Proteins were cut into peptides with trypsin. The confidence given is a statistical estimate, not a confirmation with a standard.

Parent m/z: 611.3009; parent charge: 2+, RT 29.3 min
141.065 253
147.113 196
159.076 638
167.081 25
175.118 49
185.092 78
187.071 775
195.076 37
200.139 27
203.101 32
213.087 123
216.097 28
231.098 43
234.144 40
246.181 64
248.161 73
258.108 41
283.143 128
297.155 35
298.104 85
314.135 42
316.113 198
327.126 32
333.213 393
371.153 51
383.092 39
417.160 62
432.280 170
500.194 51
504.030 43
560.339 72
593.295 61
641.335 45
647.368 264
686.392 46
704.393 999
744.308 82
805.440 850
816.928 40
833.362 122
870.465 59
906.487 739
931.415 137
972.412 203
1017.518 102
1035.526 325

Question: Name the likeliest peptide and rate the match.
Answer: GEETTGSQVSVK - high

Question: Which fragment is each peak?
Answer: 147.113 is y1, 246.181 is y2, 333.213 is y3, 432.280 is y4, 560.339 is y5, 647.368 is y6, 704.393 is y7, 805.440 is y8, 906.487 is y9, 1035.526 is y10, 187.071 is b2, 316.113 is b3, 417.160 is b4, 1017.518 is y10-H2O, 298.104 is b3-H2O, 500.194 is b5-H2O, 159.076 is a2, 185.092 is TT-H2O internal, 203.101 is TT internal, 213.087 is ET-H2O internal, 216.097 is SQ internal, 231.098 is ET internal

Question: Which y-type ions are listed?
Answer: y1, y2, y3, y4, y5, y6, y7, y8, y9 and y10.